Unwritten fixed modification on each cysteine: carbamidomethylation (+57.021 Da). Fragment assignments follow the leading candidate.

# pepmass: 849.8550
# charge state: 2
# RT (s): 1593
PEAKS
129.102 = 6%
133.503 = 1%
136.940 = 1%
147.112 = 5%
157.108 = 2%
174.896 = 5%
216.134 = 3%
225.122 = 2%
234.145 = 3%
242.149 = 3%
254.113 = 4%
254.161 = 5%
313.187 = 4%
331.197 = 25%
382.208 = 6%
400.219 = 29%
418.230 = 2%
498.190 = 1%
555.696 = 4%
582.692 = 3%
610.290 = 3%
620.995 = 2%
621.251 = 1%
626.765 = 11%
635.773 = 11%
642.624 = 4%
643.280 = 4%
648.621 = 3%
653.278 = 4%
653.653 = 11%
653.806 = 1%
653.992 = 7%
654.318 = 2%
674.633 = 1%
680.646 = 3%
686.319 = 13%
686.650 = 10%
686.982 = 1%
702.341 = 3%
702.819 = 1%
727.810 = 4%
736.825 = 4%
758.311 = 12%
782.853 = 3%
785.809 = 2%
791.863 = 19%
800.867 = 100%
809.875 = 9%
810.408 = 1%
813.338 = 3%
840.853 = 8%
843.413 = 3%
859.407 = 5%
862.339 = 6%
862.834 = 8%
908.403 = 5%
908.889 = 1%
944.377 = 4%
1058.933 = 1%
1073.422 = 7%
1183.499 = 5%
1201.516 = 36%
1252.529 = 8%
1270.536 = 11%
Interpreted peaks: 147.11 is y1 +K | 234.15 is y2 +S | 331.20 is y3 +P | 498.19 is y4 +S[+79.9663] | 254.16 is b2 +RP | 643.28 is b5 +MEE | 758.31 is b6 +D | 944.38 is b8 +GE | 1073.42 is b9 +E | 1201.52 is b10 +K | 129.10 is y1-H2O | 216.13 is y2-H2O | 313.19 is y3-H2O | 400.22 is y4-H3PO4 | 843.41 is y8-H3PO4 | 1183.50 is b10-H2O | 1270.54 is b11-H3PO4 | 635.77 is b11-H3PO4 2+ | 727.81 is b13-H3PO4 2+ | 800.87 is precursor-H3PO4 2+ | 840.85 is precursor-H2O 2+
Call: RPMEEDGEEKS[+79.9663]PSK
Posterior probability: 0.99
Lower-ranked matches: n/a
Mods: phosphorylation on S11
Elemental formula: C65H108N19O30PS
Theoretical neutral mass: 1697.6968 Da
Precursor mass error: -0.8 ppm
Matched intensity: 60%
Organism: Homo sapiens
Order not fixed by the main ion series: R1-P2, M3-E5, G7-E8

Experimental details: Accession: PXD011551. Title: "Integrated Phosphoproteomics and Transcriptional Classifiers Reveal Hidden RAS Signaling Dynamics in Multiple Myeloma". Taxonomy: Homo sapiens. Sample details: health: multiple myeloma; strain: MM.1S; extract: phosphopeptide enrichment (Fe3+-IMAC). Proteins were digested with trypsin. MS2 spectra: HCD, acquired on Q Exactive Plus.